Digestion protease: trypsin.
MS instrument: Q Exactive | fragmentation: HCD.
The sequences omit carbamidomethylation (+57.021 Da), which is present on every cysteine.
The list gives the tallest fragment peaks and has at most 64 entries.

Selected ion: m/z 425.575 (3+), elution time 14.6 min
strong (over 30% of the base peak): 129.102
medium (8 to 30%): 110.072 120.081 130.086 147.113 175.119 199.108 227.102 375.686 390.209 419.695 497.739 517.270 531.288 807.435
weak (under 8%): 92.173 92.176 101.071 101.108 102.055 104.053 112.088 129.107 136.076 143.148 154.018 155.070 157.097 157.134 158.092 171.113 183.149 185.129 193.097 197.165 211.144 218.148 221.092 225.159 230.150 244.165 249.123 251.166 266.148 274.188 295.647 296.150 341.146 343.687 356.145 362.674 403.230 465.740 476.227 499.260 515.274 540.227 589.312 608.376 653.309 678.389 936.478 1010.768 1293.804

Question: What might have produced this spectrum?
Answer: IKPEEFKEVR (high)

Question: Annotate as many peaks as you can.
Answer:
imm(K)	101.108
imm(E)	102.055
imm(R-NH3)	112.088
imm(F)	120.081
y1-NH3	158.092
y1	175.119
b2-NH3	225.159
y2	274.188
y3	403.230
y8^2	517.270
y5	678.389
y6	807.435
y7	936.478

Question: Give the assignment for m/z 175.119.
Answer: The m/z 175.119 peak is y1, meaning the last residue (R), charge 1+.